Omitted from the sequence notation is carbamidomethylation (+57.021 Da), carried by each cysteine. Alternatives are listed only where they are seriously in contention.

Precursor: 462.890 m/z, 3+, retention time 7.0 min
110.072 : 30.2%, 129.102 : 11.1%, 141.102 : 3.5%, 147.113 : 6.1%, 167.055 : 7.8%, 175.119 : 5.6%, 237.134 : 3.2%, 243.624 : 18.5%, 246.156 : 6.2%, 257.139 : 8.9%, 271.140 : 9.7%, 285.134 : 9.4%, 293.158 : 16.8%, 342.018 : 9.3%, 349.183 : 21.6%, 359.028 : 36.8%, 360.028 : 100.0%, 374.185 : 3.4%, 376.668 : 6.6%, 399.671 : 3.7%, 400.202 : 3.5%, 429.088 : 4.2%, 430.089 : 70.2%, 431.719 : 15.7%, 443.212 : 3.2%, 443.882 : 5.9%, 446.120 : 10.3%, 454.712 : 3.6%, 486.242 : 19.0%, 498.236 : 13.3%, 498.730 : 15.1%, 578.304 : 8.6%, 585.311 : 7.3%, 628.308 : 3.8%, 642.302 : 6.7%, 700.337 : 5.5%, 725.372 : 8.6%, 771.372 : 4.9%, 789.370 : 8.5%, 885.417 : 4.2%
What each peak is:
y1 +R: 175.12
y3 +SS: 349.18
y4 +H: 486.24
y4²⁺: 243.62
y5 +V: 585.31
y5²⁺: 293.16
y6 +D: 700.34
y7 +A: 771.37
y8 +N: 885.42
y8²⁺: 443.21
y10²⁺ +K(gg)Q: 628.31
b2 +MK(gg): 374.19
y9-H2O²⁺: 498.24
y9-NH3²⁺: 498.73
Imm-H: 110.07
Candidate sequences:
#1 MK(gg)QNADVHSSR [99%]
PTMs: a diglycine remnant of ubiquitin on K2
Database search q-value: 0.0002
Protein: Ribosomal protein l24 (A0A0F7SYS0)
Position in protein: 1-11
Neutral mass: 1385.648 Da
Order not fixed by the main ion series: none

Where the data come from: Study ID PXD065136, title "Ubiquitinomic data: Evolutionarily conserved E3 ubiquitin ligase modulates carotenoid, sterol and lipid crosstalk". Organism: Phaffia rhodozyma. Protease for the digest: trypsin. Peptides were fragmented with HCD and the spectra were recorded on Q Exactive HF-X.